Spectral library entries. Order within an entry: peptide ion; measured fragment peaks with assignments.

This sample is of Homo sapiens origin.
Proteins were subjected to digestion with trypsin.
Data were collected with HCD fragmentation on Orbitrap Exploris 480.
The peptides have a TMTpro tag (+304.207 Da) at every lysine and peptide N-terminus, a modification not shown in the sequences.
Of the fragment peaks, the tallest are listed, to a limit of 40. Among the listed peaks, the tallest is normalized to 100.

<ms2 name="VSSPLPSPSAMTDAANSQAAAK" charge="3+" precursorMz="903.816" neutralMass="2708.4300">
<peak_list>
<p mz="110.071" intensity="7"/>
<p mz="136.076" intensity="6"/>
<p mz="155.082" intensity="5"/>
<p mz="157.097" intensity="6" ion="int(SP-CO)"/>
<p mz="167.082" intensity="11" ion="int(SP-H2O)"/>
<p mz="175.119" intensity="12"/>
<p mz="185.092" intensity="14" ion="int(SP)"/>
<p mz="216.098" intensity="5" ion="int(SQ)"/>
<p mz="230.170" intensity="13"/>
<p mz="233.180" intensity="7"/>
<p mz="238.119" intensity="13" ion="int(PSA-H2O)"/>
<p mz="249.099" intensity="9"/>
<p mz="256.129" intensity="10" ion="int(PSA)"/>
<p mz="305.215" intensity="18" ion="tag ion"/>
<p mz="323.225" intensity="6"/>
<p mz="376.288" intensity="6" ion="a1"/>
<p mz="387.170" intensity="5" ion="int(PSAM)"/>
<p mz="388.289" intensity="9"/>
<p mz="404.283" intensity="25" ion="b1"/>
<p mz="422.203" intensity="8"/>
<p mz="451.320" intensity="42" ion="y1"/>
<p mz="491.315" intensity="13" ion="b2"/>
<p mz="522.357" intensity="36" ion="y2"/>
<p mz="550.353" intensity="5" ion="a3"/>
<p mz="560.336" intensity="10" ion="b3-H2O"/>
<p mz="578.347" intensity="33" ion="b3"/>
<p mz="593.394" intensity="37" ion="y3"/>
<p mz="603.244" intensity="7" ion="int(PSAMTD)"/>
<p mz="657.390" intensity="7" ion="b4-H2O"/>
<p mz="664.431" intensity="25" ion="y4"/>
<p mz="760.489" intensity="20" ion="a5"/>
<p mz="787.483" intensity="5"/>
<p mz="788.484" intensity="100" ion="b5"/>
<p mz="792.491" intensity="6" ion="y5"/>
<p mz="879.524" intensity="9" ion="y6"/>
<p mz="897.462" intensity="7"/>
<p mz="954.557" intensity="7" ion="b7-H2O"/>
<p mz="972.569" intensity="24" ion="b7"/>
<p mz="993.565" intensity="6" ion="y7"/>
<p mz="1134.573" intensity="10"/>
</peak_list>
</ms2>
Conf.: 0.99

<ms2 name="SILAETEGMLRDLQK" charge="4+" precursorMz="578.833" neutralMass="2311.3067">
<peak_list>
<p mz="110.072" intensity="11"/>
<p mz="120.081" intensity="46"/>
<p mz="136.076" intensity="11"/>
<p mz="173.092" intensity="8" ion="int(AE-CO)"/>
<p mz="175.119" intensity="11"/>
<p mz="195.077" intensity="7"/>
<p mz="201.087" intensity="8" ion="int(AE)"/>
<p mz="203.103" intensity="10"/>
<p mz="205.032" intensity="13"/>
<p mz="213.087" intensity="10"/>
<p mz="226.662" intensity="7"/>
<p mz="230.171" intensity="16"/>
<p mz="233.180" intensity="8"/>
<p mz="305.215" intensity="22" ion="tag ion"/>
<p mz="388.288" intensity="9"/>
<p mz="392.246" intensity="61" ion="b1"/>
<p mz="451.320" intensity="32" ion="y1"/>
<p mz="477.335" intensity="15" ion="a2"/>
<p mz="487.319" intensity="16" ion="b2-H2O"/>
<p mz="505.331" intensity="100" ion="b2"/>
<p mz="562.352" intensity="29" ion="y2-NH3"/>
<p mz="590.420" intensity="7" ion="a3"/>
<p mz="618.414" intensity="82" ion="b3"/>
<p mz="632.871" intensity="36" ion="y8++"/>
<p mz="670.337" intensity="32"/>
<p mz="689.452" intensity="43" ion="b4"/>
<p mz="697.393" intensity="10" ion="y9++"/>
<p mz="747.918" intensity="9" ion="y10++"/>
<p mz="748.421" intensity="10" ion="y10++ M+1"/>
<p mz="801.377" intensity="38"/>
<p mz="802.380" intensity="60"/>
<p mz="818.495" intensity="12" ion="b5"/>
<p mz="914.462" intensity="7"/>
<p mz="915.463" intensity="23"/>
<p mz="1104.600" intensity="7"/>
<p mz="1108.611" intensity="7"/>
<p mz="1109.620" intensity="9"/>
<p mz="1233.644" intensity="8"/>
<p mz="1238.662" intensity="8"/>
<p mz="1339.712" intensity="8"/>
</peak_list>
</ms2>
Conf.: 0.99

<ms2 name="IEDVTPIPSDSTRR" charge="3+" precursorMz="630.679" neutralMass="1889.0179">
<peak_list>
<p mz="110.071" intensity="9"/>
<p mz="141.102" intensity="21"/>
<p mz="169.097" intensity="18"/>
<p mz="175.119" intensity="48" ion="y1"/>
<p mz="183.149" intensity="22"/>
<p mz="228.098" intensity="16"/>
<p mz="230.171" intensity="11"/>
<p mz="240.134" intensity="10"/>
<p mz="260.154" intensity="29" ion="y4++"/>
<p mz="297.156" intensity="10"/>
<p mz="305.215" intensity="14" ion="tag ion"/>
<p mz="306.693" intensity="10"/>
<p mz="317.667" intensity="13" ion="y5++"/>
<p mz="342.177" intensity="14"/>
<p mz="359.204" intensity="14"/>
<p mz="396.224" intensity="11"/>
<p mz="409.710" intensity="16" ion="y7++"/>
<p mz="413.249" intensity="12"/>
<p mz="418.299" intensity="25" ion="b1"/>
<p mz="458.273" intensity="9"/>
<p mz="502.273" intensity="10" ion="y4-NH3"/>
<p mz="507.310" intensity="9"/>
<p mz="519.300" intensity="15" ion="y4"/>
<p mz="547.341" intensity="15" ion="b2"/>
<p mz="590.347" intensity="18"/>
<p mz="608.358" intensity="42"/>
<p mz="614.362" intensity="23"/>
<p mz="644.300" intensity="13" ion="int(PSDSTR)"/>
<p mz="662.313" intensity="10"/>
<p mz="662.368" intensity="100" ion="b3"/>
<p mz="685.399" intensity="26"/>
<p mz="721.442" intensity="23"/>
<p mz="756.436" intensity="20"/>
<p mz="761.437" intensity="37" ion="b4"/>
<p mz="800.401" intensity="18" ion="y7-H2O"/>
<p mz="801.386" intensity="15" ion="y7-NH3"/>
<p mz="818.410" intensity="13" ion="y7"/>
<p mz="844.474" intensity="27" ion="b5-H2O"/>
<p mz="853.489" intensity="63"/>
<p mz="862.484" intensity="33" ion="b5"/>
</peak_list>
</ms2>
Conf.: 0.99

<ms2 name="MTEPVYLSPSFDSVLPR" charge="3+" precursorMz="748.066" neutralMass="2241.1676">
<peak_list>
<p mz="110.072" intensity="9"/>
<p mz="119.049" intensity="8"/>
<p mz="120.081" intensity="26" ion="F immonium"/>
<p mz="136.076" intensity="98" ion="Y immonium"/>
<p mz="157.097" intensity="10" ion="int(SP-CO)"/>
<p mz="169.134" intensity="11" ion="int(PV-CO)"/>
<p mz="175.119" intensity="13" ion="y1"/>
<p mz="185.092" intensity="15" ion="int(SP)"/>
<p mz="197.129" intensity="6" ion="int(PV)"/>
<p mz="230.171" intensity="8"/>
<p mz="249.160" intensity="9" ion="int(YL-CO)"/>
<p mz="255.146" intensity="13" ion="y2-NH3"/>
<p mz="272.172" intensity="13" ion="y2"/>
<p mz="277.155" intensity="7" ion="int(YL)"/>
<p mz="305.215" intensity="14" ion="tag ion"/>
<p mz="385.257" intensity="7" ion="y3"/>
<p mz="404.283" intensity="8"/>
<p mz="418.298" intensity="7"/>
<p mz="436.255" intensity="13" ion="b1"/>
<p mz="447.188" intensity="7" ion="int(PSFD)"/>
<p mz="451.320" intensity="10"/>
<p mz="516.209" intensity="7"/>
<p mz="537.302" intensity="16" ion="b2"/>
<p mz="548.372" intensity="19"/>
<p mz="551.351" intensity="8"/>
<p mz="571.356" intensity="34" ion="y5"/>
<p mz="638.350" intensity="8" ion="a3"/>
<p mz="648.337" intensity="7" ion="b3-H2O"/>
<p mz="666.345" intensity="100" ion="b3"/>
<p mz="686.384" intensity="10" ion="y6"/>
<p mz="702.378" intensity="11"/>
<p mz="763.400" intensity="9" ion="b4"/>
<p mz="833.453" intensity="10" ion="y7"/>
<p mz="834.469" intensity="15" ion="a5"/>
<p mz="862.466" intensity="56" ion="b5"/>
<p mz="920.483" intensity="17" ion="y8"/>
<p mz="1017.536" intensity="31" ion="y9"/>
<p mz="1025.532" intensity="10" ion="b6"/>
<p mz="1104.570" intensity="19" ion="y10"/>
<p mz="1217.654" intensity="8" ion="y11"/>
</peak_list>
</ms2>
Conf.: 0.99